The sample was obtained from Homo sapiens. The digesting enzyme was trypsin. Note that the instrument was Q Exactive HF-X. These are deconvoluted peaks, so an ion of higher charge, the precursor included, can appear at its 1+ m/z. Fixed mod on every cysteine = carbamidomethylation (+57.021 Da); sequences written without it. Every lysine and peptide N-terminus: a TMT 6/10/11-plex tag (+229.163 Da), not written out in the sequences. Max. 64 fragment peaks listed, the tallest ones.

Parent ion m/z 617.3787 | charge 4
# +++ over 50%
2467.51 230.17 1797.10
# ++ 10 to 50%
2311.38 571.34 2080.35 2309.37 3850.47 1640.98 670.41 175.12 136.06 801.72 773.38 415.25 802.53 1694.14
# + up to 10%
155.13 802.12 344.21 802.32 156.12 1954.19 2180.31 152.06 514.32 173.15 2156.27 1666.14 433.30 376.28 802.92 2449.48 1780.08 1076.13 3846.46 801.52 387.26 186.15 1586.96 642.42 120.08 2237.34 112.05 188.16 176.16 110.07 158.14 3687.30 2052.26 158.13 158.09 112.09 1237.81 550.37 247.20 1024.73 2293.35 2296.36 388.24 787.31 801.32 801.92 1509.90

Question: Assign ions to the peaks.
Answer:
m/z 230.17: intact tag
m/z 1797.10: y11
m/z 571.34: b4
m/z 670.41: b5
m/z 175.12: y1
m/z 773.38: y6
m/z 415.25: b2
m/z 1694.14: b10
m/z 344.21: b1
m/z 514.32: b3
m/z 1666.14: a10
m/z 1780.08: y11-NH3
m/z 387.26: a2
m/z 1586.96: y9
m/z 642.42: a5
m/z 2052.26: y14
m/z 158.09: y1-NH3
m/z 112.09: imm. R-NH3
m/z 1237.81: b8
m/z 1024.73: int(PIKVK)

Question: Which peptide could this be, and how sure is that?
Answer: NAVGVPIKVKPNCNLR
Assignment confidence: 0.99
Other candidates: none close

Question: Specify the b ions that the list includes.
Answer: b1, b2, b3, b4, b5, b8 and b10.

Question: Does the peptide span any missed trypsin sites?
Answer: 1 missed: after K8.